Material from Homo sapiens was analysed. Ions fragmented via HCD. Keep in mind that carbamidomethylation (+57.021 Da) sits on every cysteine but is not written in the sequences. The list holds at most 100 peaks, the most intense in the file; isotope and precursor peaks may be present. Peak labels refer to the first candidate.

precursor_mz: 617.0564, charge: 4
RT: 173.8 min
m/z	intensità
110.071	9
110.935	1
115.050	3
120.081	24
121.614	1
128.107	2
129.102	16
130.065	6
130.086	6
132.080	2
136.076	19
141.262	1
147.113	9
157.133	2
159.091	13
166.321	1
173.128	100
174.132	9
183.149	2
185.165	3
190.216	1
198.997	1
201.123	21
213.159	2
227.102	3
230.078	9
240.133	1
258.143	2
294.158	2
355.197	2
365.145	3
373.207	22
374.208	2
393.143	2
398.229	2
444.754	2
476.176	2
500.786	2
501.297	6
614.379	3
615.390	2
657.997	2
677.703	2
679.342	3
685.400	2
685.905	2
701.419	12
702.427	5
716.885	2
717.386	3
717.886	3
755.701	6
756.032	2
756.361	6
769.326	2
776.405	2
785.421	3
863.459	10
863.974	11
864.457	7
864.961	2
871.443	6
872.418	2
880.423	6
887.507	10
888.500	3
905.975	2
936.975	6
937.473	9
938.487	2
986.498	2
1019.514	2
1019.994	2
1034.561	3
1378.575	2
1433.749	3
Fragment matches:
y1: 147.113
y3: 373.207
y4: 501.297
y5: 614.379
y6: 701.419
y7: 887.507
y8: 1034.561
y12++: 716.885
y13++: 785.421
y15++: 863.459
y16++: 936.975
y17+++: 679.342
y20+++: 755.701
b2: 201.123
b3: 258.143
y1-H2O: 129.102
y1-NH3: 130.086
y3-H2O: 355.197
y13-H2O++: 776.405
b3-H2O: 240.133
a2: 173.128
internal GG: 115.050
internal PE: 227.102
internal GGD: 230.078
internal GVH: 294.158
internal GGDY: 393.143
immonium H: 110.071
immonium F: 120.081
immonium Y: 136.076
immonium W: 159.091
a2 iso1: 174.132
y3 iso1: 374.208
y6 iso1: 702.427
y12++ iso1: 717.386
y12++ iso2: 717.886
y20+++ iso1: 756.032
y20+++ iso2: 756.361
y16++ iso1: 937.473
Possible identities:
1. SLGGDYM[Oxidation]GVHPMGLFWSLKPEK | 0.98
Modifications: oxidation on M7 | Chemical formula: C113H169N27O31S2 | Calculated mass: 2464.1919 Da | Explained intensity: 78% | Protein match: Bile acid-CoA:amino acid N-acyltransferase (BAAT, Q14032) | Residues: 65-86 | Observed mass: 2464.196 Da